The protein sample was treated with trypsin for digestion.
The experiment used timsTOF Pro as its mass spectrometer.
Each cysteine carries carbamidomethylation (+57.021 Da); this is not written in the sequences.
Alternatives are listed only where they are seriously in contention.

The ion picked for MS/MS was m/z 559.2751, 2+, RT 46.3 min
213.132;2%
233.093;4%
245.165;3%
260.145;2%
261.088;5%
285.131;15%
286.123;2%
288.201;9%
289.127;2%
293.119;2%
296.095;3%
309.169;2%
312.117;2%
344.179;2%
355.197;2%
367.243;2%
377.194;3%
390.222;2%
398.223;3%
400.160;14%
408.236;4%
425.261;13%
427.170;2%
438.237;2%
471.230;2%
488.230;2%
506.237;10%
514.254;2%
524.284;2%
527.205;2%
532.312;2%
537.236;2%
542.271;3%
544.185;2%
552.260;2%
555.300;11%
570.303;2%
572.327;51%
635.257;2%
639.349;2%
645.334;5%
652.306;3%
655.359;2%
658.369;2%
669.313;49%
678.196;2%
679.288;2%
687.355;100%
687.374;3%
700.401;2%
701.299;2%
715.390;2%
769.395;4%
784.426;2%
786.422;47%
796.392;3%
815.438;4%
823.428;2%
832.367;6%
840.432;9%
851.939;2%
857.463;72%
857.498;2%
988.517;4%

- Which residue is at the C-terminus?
  It is arginine (R).

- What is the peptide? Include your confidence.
  EMAVDFHLR, 0.99

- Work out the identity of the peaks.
  a2 = 233.093, b2 = 261.088, internal FH = 285.131, y2 = 288.201, y5^2+ = 344.179, internal DFH = 400.160, y3-NH3 = 408.236, y3 = 425.261, y4-NH3 = 555.300, y4 = 572.327, y5 = 687.355, y6-NH3 = 769.395, y6 = 786.422, y7-NH3 = 840.432, y7 = 857.463

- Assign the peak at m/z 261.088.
  The signal at m/z 261.088 is annotated b2: the first 2 residues (EM), charge 1+.

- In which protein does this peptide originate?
  Zona pellucida sperm-binding protein 3 (LOC113092455, A0A6P6NZ04, Carassius auratus), residues 102 to 110 (not unique: other genes encoding it, 19).

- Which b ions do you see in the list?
  b2.

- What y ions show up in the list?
  y2, y3, y4, y5, y6 and y7.